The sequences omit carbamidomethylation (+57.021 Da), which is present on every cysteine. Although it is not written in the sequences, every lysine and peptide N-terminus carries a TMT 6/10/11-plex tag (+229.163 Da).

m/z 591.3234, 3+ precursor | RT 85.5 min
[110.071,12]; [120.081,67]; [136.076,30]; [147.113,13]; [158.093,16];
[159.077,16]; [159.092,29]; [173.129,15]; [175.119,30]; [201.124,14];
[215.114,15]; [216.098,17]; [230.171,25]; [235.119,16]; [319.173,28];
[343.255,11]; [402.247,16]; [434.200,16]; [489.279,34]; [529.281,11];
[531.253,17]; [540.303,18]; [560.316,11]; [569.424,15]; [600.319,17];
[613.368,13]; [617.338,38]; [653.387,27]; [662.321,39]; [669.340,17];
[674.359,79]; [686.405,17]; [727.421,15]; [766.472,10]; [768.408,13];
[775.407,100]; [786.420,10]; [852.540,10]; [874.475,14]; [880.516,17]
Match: FYLINVYVPN(+0.98)SGR, very high, 99%
Modifications: deamidation on N10
Formula: C81[13C]4H127N18[15N]O22
Calculated mass: 1770.9508 Da
Error: -1.3 ppm
Species: Drosophila melanogaster
Measured neutral mass: 1770.948 Da
Peak assignments:
[110.071,12] (none); [120.081,67] (immonium F); [136.076,30] (immonium Y); [147.113,13] (none); [158.093,16] (y_1-NH3);
[159.077,16] (none); [159.092,29] (none); [173.129,15] (none); [175.119,30] (y_1); [201.124,14] (none);
[215.114,15] (y_2-NH3); [216.098,17] (none); [230.171,25] (cleaved tag); [235.119,16] (none); [319.173,28] (y_3);
[343.255,11] (none); [402.247,16] (none); [434.200,16] (y_4); [489.279,34] (none); [529.281,11] (none);
[531.253,17] (y_5); [540.303,18] (b_2); [560.316,11] (none); [569.424,15] (none); [600.319,17] (none);
[613.368,13] (none); [617.338,38] (none); [653.387,27] (b_3); [662.321,39] (none); [669.340,17] (none);
[674.359,79] (none); [686.405,17] (none); [727.421,15] (none); [766.472,10] (b_4); [768.408,13] (none);
[775.407,100] (none); [786.420,10] (none); [852.540,10] (none); [874.475,14] (none); [880.516,17] (b_5)

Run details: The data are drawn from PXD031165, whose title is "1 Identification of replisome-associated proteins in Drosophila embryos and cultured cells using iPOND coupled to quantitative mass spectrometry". The biological material was derived from Drosophila melanogaster. Experimental condition: extract: iPOND streptavidin pull-down of EdU-labelled nascent chromatin; multiplexed conditions: EdU pulse and thymidine chase replicates. Protein digestion was performed with trypsin. Spectra were acquired by HCD fragmentation.